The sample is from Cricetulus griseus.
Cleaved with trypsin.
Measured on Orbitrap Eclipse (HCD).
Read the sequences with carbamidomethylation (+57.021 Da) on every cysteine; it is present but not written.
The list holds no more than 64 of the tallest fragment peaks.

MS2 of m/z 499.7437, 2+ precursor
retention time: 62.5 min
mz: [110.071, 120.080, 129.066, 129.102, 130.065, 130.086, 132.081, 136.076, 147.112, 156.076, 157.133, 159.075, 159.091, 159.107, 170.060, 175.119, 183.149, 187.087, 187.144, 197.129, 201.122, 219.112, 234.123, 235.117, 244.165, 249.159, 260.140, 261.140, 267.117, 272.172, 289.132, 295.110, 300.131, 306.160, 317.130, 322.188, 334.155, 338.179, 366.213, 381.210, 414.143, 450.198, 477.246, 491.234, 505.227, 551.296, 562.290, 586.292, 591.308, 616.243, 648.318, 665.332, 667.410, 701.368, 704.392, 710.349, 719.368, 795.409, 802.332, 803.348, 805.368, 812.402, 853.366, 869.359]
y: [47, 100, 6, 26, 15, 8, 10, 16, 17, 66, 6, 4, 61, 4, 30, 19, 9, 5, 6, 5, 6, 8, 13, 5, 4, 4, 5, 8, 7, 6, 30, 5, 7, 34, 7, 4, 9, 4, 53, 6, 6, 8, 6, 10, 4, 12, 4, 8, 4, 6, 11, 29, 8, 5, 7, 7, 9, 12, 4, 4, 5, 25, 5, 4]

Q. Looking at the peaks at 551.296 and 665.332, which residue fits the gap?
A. gap=114.036; residue=asparagine (N); residue mass=114.043

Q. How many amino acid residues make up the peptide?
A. 8 residues long.

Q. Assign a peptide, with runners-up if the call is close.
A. WFNGQPIH
Match confidence: 0.99

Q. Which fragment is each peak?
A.
  110.071 imm. H
  120.080 imm. F
  156.076 y1
  159.091 imm. W
  300.131 int. NGQ
  306.160 a2
  334.155 b2
  366.213 y3
  477.246 y4-NH3
  491.234 prec-NH3^2
  551.296 y5
  616.243 b5-NH3
  648.318 y6-NH3
  665.332 y6
  812.402 y7